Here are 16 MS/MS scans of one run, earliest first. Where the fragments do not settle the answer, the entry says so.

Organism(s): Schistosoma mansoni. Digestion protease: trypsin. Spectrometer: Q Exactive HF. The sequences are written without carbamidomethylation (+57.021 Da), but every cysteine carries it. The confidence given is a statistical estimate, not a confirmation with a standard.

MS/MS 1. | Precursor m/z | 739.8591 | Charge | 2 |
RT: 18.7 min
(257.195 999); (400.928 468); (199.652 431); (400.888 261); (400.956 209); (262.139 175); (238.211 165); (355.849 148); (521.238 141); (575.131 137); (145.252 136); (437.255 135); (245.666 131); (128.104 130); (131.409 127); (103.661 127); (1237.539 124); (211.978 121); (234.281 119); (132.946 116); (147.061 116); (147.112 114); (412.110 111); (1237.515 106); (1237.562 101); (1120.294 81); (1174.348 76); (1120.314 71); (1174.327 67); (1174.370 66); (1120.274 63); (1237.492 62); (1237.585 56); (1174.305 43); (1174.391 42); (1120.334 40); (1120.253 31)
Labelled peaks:
147.11  y1 +K
262.14  y2 +D
521.24  y4 +CV
1237.54  y10
Possible identities: {"KLNDKETECVDK": "90%"}

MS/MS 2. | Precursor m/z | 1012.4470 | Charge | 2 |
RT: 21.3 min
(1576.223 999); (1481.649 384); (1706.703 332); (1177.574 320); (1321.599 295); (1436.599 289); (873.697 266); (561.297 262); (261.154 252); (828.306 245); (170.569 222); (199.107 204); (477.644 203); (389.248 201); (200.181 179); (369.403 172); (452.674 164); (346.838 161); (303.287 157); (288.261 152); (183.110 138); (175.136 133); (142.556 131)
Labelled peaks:
261.15  y2 +NK
389.25  y3 +K
561.30  y5 +GD
1481.65  y13
199.11  b2 +TP
Possible identities: {"TPEGSACTNVETTDGDKNK": "90%"}

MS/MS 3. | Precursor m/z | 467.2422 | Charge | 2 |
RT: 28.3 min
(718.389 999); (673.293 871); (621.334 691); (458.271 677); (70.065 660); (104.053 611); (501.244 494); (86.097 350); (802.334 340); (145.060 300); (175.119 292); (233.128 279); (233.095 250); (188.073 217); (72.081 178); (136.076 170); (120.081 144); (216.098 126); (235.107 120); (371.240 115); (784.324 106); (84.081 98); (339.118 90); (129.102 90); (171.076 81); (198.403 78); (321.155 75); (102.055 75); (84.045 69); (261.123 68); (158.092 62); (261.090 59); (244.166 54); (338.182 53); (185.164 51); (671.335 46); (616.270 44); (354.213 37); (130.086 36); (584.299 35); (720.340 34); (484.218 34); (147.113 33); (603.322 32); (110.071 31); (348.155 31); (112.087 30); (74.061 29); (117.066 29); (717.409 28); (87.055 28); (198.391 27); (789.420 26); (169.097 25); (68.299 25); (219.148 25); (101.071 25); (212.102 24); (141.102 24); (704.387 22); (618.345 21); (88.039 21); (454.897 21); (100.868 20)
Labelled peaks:
175.12  y1 +R
371.24  y3 +PV
458.27  y4 +S
621.33  y5 +Y
718.39  y6 +P
789.42  y7 +A
145.06  b2 +SG
216.10  b3 +A
158.09  y1-NH3
354.21  y3-NH3
603.32  y5-H2O
117.07  a2
141.10  internal AP-CO
169.10  internal AP
233.13  internal PY-CO
261.12  internal PY
348.16  internal PYS
70.07  Imm-P
72.08  Imm-V
112.09  Imm-R-NH3
136.08  Imm-Y
Possible identities: {"SGAPYSPVR": "99%"}
Probably co-isolated: MEGDYYR, 2+, precursor 467.19. Ions: b2 261.09, y2 338.18, y3 501.24, y4 616.27, y5 673.29, y6 802.33

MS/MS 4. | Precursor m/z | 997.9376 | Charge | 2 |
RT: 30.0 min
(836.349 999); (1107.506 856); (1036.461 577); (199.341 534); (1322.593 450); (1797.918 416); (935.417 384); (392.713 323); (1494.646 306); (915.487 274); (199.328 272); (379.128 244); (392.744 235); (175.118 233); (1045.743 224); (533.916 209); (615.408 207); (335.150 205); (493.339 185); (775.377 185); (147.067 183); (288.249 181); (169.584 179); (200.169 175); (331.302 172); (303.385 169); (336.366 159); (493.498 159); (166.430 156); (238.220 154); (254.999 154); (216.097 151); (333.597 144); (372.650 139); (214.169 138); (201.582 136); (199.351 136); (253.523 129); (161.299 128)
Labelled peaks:
175.12  y1 +R
335.15  y2 +C
836.35  y6
935.42  y7 +V
1036.46  y8 +T
1107.51  y9 +A
1322.59  y11 +SQ
1494.65  y13 +GD
Possible identities: {"AVTNDGDSQATVNCQVCR": "90%"}

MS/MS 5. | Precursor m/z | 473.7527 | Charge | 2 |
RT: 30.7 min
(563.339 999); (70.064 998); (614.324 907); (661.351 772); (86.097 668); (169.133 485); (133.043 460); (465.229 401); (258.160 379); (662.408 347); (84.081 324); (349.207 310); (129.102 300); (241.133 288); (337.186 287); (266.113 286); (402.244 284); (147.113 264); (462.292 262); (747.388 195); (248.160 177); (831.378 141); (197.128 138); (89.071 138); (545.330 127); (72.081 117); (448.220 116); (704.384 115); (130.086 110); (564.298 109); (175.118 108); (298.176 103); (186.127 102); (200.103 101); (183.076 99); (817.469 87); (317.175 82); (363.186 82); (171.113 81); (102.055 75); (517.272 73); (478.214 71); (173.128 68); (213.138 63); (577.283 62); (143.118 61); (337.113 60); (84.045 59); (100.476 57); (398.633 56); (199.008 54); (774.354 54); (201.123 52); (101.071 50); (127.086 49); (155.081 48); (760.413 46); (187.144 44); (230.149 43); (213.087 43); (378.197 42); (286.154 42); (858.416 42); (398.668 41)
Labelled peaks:
147.11  y1 +K
378.20  y4 +SGS
465.23  y5 +S
564.30  y6 +V
661.35  y7 +P
760.41  y8 +V
286.15  b2 +WV
129.10  y1-H2O
130.09  y1-NH3
258.16  a2
70.06  Imm-P
72.08  Imm-V
84.08  Imm-K-NH3
Possible identities: {"WVPVSSGSK": "99%"}
Probably co-isolated: LGCPDLNR, 2+, precursor 472.73. Ions: b2 171.11, y1 175.12, y3 402.24, y4 517.27, y5 614.32, y6 774.35, y7 831.38

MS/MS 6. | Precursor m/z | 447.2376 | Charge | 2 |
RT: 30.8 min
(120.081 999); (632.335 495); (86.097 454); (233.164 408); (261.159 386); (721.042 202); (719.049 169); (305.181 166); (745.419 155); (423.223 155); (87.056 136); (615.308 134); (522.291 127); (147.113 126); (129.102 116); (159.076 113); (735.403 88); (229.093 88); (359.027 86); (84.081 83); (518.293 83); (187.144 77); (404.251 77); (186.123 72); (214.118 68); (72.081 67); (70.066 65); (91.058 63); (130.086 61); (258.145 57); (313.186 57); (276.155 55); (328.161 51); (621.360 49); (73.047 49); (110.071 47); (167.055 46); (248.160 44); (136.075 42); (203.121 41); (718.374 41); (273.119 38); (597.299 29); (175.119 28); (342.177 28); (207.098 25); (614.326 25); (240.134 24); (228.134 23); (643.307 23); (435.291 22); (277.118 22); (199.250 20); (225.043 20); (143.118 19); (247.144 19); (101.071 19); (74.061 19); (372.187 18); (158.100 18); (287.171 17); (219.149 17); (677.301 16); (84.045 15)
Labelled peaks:
147.11  y1 +K
276.16  y2 +E
423.22  y3 +F
522.29  y4 +V
621.36  y5 +V
735.40  y6 +N
159.08  b2 +SA
273.12  b3 +N
372.19  b4 +V
129.10  y1-H2O
130.09  y1-NH3
258.15  y2-H2O
718.37  y6-NH3
313.19  internal NVV
72.08  Imm-V
84.05  Imm-E-H2O
84.08  Imm-K-NH3
87.06  Imm-N
120.08  Imm-F
Possible identities: {"SANVVFEK": "99%"}
Probably co-isolated: FLNNVGTK, 2+, precursor 446.75. Ions: y2 248.16, b2 261.16, y3 305.18, y4 404.25, y5 518.29, y6 632.34, y7 745.42

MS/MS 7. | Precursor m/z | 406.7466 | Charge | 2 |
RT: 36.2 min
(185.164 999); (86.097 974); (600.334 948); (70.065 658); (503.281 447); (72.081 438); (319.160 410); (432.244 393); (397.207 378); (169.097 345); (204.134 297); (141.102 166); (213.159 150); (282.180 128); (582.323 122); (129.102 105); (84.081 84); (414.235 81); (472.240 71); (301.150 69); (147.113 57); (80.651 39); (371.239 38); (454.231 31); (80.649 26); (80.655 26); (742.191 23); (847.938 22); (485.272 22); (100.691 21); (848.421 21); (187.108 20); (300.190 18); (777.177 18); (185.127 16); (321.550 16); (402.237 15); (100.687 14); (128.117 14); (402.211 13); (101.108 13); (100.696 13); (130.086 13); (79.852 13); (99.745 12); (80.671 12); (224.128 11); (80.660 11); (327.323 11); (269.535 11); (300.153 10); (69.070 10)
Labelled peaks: none made
Possible identities: no reliable match

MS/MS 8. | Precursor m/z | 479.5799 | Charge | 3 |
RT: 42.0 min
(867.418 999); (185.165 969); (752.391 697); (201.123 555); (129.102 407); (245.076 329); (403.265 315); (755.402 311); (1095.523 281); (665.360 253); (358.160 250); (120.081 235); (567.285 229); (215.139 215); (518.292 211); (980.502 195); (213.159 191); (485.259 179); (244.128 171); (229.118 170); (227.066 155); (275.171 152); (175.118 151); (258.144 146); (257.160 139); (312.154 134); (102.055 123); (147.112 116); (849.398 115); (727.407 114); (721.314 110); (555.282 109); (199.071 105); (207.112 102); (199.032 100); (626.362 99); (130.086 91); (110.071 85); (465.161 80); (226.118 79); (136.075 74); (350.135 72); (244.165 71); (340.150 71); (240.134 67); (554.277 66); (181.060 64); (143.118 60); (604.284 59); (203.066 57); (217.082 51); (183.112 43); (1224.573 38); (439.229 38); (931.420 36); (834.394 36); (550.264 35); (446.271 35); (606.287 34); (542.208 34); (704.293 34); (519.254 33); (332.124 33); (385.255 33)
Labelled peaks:
147.11  y1 +K
275.17  y2 +Q
403.27  y3 +K
518.29  y4 +D
665.36  y5 +F
752.39  y6 +S
867.42  y7 +D
980.50  y8 +I
1095.52  y9 +D
1224.57  y10 +E
213.16  b2 +VL
129.10  y1-H2O
130.09  y1-NH3
257.16  y2-H2O
258.14  y2-NH3
385.26  y3-H2O
185.17  a2
201.12  internal DI-CO
203.07  internal DS
217.08  internal ED-CO
227.07  internal ED-H2O
229.12  internal DI
244.13  internal DK
245.08  internal ED
332.12  internal DSF-H2O
340.15  internal LED-H2O
350.14  internal DSF
358.16  internal LED
465.16  internal DSFD
519.25  internal FDKQ
102.06  Imm-E
120.08  Imm-F
Possible identities: {"VLEDIDSFDKQK": "99%"}

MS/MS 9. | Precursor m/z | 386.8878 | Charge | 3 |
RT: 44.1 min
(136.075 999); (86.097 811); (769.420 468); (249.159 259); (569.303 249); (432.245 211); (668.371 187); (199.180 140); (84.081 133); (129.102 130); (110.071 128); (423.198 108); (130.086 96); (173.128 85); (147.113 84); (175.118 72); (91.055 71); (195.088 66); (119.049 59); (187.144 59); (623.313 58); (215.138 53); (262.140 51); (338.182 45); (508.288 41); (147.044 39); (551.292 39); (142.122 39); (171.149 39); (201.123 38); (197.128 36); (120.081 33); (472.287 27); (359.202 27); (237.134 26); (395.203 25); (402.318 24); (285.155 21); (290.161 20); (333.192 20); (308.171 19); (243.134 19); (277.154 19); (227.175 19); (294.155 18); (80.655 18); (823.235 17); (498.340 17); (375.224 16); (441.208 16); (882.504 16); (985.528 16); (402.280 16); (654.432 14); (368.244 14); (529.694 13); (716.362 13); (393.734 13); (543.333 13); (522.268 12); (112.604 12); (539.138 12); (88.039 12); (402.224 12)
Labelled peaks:
147.11  y1 +K
262.14  y2 +D
375.22  y3 +L
432.25  y4 +G
569.30  y5 +H
285.16  y5^2
668.37  y6 +V
769.42  y7 +T
882.50  y8 +I
277.15  b2 +YL
129.10  y1-H2O
130.09  y1-NH3
551.29  y5-H2O
249.16  a2
173.13  internal TV-CO
187.14  internal IT-CO
195.09  internal HG
197.13  internal IT-H2O
199.18  internal LI-CO
201.12  internal TV
215.14  internal IT
227.18  internal LI
237.13  internal VH
294.16  internal VHG
308.17  internal HGL
338.18  internal TVH
395.20  internal TVHG
423.20  internal HGLD
84.08  Imm-K-NH3
86.10  Imm-L/I
88.04  Imm-D
110.07  Imm-H
136.08  Imm-Y
Possible identities: {"YLITVHGLDK": "99%"}

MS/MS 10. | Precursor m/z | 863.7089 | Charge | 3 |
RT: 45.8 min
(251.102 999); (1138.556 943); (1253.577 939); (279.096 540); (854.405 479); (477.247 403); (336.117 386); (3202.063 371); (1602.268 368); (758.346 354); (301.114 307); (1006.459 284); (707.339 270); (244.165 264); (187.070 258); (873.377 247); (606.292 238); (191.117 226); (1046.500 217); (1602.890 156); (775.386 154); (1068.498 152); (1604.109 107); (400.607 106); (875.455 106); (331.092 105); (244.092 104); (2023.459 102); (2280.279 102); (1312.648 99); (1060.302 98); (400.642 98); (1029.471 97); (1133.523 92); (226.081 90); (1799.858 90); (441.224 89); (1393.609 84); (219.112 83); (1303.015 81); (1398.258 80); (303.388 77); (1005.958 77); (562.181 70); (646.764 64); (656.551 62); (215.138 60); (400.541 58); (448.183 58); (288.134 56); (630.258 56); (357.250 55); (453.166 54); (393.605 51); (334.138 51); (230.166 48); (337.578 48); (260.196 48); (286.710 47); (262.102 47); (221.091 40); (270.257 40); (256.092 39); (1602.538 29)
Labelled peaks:
260.20  y2 +IK
477.25  y4 +GC
606.29  y5 +E
707.34  y6 +T
854.41  y7 +F
1138.56  y10 +GVQ
1253.58  y11 +D
1005.96  y18^2
279.10  b2 +DY
336.12  b3 +G
562.18  b5-NH3
251.10  a2
187.07  internal GE
221.09  internal YG
226.08  internal EN-H2O
244.09  internal EN
301.11  internal GEN
Possible identities: {"DYGENPPTSCSKDGVQFTEGCIK": "90%"}
Probably co-isolated: AFDGSDSGDVSTDDLPK, 2+, precursor 863.37. Ions: b2 219.11, y2 244.17, b3 334.14, y3 357.25, y7 775.39, y10 1046.50, y11 1133.52

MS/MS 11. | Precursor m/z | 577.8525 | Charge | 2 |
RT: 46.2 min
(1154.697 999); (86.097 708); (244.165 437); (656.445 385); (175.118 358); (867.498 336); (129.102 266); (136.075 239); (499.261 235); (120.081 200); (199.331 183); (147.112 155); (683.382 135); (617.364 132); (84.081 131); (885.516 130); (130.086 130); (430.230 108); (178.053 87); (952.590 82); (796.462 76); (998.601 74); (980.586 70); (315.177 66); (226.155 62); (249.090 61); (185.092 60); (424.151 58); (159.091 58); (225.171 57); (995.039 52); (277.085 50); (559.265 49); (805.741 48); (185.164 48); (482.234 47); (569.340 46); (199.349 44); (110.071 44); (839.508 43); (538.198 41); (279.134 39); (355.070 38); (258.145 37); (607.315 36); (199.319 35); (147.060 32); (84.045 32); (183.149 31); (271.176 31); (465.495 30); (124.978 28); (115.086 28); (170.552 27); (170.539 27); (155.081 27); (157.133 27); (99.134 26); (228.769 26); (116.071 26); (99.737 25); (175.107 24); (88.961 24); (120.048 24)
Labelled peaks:
175.12  y1 +R
656.45  y6
885.52  y8 +ND
998.60  y9 +L
499.26  b4
683.38  b6 +IA
796.46  b7 +L
867.50  b8 +A
980.59  b9 +I
271.18  y2-NH3
482.23  b4-NH3
839.51  a8
952.59  a9
569.34  parent-NH3^2
1154.70  parent
86.10  Imm-L/I
Possible identities: {"RLNDIALAIR": "99%"}

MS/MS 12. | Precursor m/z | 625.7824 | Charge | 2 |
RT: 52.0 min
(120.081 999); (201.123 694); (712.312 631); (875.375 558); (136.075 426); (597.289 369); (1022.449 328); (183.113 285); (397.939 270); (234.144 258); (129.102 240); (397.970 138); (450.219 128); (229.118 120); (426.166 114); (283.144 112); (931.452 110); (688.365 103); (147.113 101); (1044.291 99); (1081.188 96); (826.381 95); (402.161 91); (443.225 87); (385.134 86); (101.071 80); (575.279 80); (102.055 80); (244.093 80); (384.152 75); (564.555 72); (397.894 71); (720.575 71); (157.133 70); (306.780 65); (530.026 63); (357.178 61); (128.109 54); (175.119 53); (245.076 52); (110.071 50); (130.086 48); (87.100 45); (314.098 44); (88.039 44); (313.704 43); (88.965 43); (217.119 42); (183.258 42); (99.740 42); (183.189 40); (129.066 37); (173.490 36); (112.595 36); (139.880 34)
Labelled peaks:
147.11  y1 +K
234.14  y2 +S
450.22  y4 +SE
597.29  y5 +F
712.31  y6 +D
875.38  y7 +Y
1022.45  y8 +F
229.12  b2 +EV
129.10  y1-H2O
130.09  y1-NH3
217.12  y2-NH3
102.06  a1
201.12  a2
426.17  internal FYD
88.04  Imm-D
120.08  Imm-F
136.08  Imm-Y
Possible identities: {"EVFYDFSESK": "99%"}

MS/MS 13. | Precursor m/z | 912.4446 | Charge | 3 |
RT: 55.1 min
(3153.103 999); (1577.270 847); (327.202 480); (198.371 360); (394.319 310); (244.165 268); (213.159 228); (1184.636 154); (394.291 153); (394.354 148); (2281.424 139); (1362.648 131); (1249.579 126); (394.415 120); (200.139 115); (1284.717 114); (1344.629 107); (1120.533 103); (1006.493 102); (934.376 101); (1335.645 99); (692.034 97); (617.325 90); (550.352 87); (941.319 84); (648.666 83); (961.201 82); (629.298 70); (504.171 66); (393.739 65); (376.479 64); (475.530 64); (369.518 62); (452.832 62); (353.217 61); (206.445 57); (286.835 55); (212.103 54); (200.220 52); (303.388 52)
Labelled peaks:
244.17  y2 +PK
617.33  y6
1006.49  y9 +FNQ
1120.53  y10 +N
1249.58  y11 +E
213.16  b2 +IV
327.20  b3 +N
Possible identities: {"IVNINCESSLKDIENFNQSTANPK": "90%"}

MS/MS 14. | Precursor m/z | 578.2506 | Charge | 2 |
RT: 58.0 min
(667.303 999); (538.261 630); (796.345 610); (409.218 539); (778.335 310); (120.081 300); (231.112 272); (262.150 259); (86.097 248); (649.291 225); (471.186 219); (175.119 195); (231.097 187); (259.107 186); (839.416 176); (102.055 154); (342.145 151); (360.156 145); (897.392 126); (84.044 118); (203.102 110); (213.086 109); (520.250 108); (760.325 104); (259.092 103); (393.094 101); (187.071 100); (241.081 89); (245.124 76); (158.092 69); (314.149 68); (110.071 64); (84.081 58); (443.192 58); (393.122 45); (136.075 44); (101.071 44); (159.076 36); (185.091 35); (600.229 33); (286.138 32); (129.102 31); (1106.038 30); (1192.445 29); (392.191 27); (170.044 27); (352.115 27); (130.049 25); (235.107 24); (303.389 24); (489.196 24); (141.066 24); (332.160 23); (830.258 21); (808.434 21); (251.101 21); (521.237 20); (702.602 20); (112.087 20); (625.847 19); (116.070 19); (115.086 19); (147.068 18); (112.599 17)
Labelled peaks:
175.12  y1 +R
262.15  y2 +S
409.22  y3 +F
538.26  y4 +E
667.30  y5 +E
796.35  y6 +E
897.39  y7 +T
259.11  b2 +(pyro)-QF
360.16  b3 +T
489.20  b4 +E
158.09  y1-NH3
245.12  y2-NH3
392.19  y3-NH3
520.25  y4-H2O
521.24  y4-NH3
649.29  y5-H2O
778.34  y6-H2O
342.15  b3-H2O
471.19  b4-H2O
600.23  b5-H2O
84.04  a1
231.11  a2
332.16  a3
203.10  internal TE-CO
213.09  internal TE-H2O
231.10  internal TE
235.11  internal FS
241.08  internal EE-H2O
259.09  internal EE
101.07  Imm-Q
102.06  Imm-E
112.09  Imm-R-NH3
120.08  Imm-F
Possible identities: {"(pyro)-QFTEEEFSR": "99%"}

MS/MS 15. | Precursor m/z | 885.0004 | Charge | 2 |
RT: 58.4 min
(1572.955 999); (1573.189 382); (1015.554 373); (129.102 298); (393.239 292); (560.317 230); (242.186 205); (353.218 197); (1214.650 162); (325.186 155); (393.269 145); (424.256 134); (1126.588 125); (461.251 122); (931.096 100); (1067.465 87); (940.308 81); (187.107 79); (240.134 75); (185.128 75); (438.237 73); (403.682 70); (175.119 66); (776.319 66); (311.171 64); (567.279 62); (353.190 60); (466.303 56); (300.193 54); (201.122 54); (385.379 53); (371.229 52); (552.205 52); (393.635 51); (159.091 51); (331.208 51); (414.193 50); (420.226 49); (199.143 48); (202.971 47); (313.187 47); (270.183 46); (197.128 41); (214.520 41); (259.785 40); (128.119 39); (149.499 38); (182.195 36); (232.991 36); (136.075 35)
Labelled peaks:
461.25  y3 +WQK
560.32  y4 +V
1015.55  y9
1214.65  y11 +AQ
185.13  b2 +LA
129.10  y1-H2O
1126.59  y10-NH3
325.19  b4-H2O
424.26  b5-H2O
300.19  internal SVL
313.19  internal LAQ
371.23  internal ASVL
159.09  Imm-W
Possible identities: {"LAASVLAQPSATVVWQK": "90%"}

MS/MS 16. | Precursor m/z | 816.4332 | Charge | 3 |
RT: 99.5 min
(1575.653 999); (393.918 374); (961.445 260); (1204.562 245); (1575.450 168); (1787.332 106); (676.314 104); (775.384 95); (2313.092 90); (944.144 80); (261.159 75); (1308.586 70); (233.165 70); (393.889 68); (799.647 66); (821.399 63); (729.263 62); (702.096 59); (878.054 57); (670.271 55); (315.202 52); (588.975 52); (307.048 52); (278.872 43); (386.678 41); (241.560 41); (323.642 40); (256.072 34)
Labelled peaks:
676.31  y6
775.38  y7 +V
961.45  y9 +GE
1204.56  y12 +SGV
261.16  b2 +LF
233.17  a2
Possible identities: {"LFLSAATLLDVVSGVGEVGDDIEK": "60%"}